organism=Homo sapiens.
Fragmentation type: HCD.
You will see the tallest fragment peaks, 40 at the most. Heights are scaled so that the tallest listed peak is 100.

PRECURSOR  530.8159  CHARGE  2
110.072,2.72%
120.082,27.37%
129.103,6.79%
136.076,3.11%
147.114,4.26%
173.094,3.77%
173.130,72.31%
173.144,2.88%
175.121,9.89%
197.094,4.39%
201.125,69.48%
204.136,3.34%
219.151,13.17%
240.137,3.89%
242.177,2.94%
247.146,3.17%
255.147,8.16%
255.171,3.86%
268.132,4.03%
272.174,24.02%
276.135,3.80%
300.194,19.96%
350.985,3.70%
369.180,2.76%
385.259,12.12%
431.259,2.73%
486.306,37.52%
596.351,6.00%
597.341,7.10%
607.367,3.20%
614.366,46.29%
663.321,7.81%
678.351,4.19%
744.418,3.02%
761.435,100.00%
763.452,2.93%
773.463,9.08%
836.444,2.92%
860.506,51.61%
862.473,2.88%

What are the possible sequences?
SLVFQTLPR
Chance of being right: 99%
Lower-ranked matches: none

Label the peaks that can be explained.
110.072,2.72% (unknown)
120.082,27.37% (immonium F)
129.103,6.79% (unknown)
136.076,3.11% (unknown)
147.114,4.26% (unknown)
173.094,3.77% (unknown)
173.130,72.31% (a2)
173.144,2.88% (unknown)
175.121,9.89% (y1)
197.094,4.39% (unknown)
201.125,69.48% (b2)
204.136,3.34% (unknown)
219.151,13.17% (int. VF-CO)
240.137,3.89% (unknown)
242.177,2.94% (unknown)
247.146,3.17% (int. VF)
255.147,8.16% (y2-NH3)
255.171,3.86% (unknown)
268.132,4.03% (unknown)
272.174,24.02% (y2)
276.135,3.80% (int. FQ)
300.194,19.96% (b3)
350.985,3.70% (unknown)
369.180,2.76% (unknown)
385.259,12.12% (y3)
431.259,2.73% (unknown)
486.306,37.52% (y4)
596.351,6.00% (y5-H2O)
597.341,7.10% (y5-NH3)
607.367,3.20% (unknown)
614.366,46.29% (y5)
663.321,7.81% (unknown)
678.351,4.19% (unknown)
744.418,3.02% (unknown)
761.435,100.00% (y6)
763.452,2.93% (unknown)
773.463,9.08% (unknown)
836.444,2.92% (unknown)
860.506,51.61% (y7)
862.473,2.88% (unknown)

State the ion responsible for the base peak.
Peak m/z 761.435 -> y6: the last 6 residues (FQTLPR), charge 1+.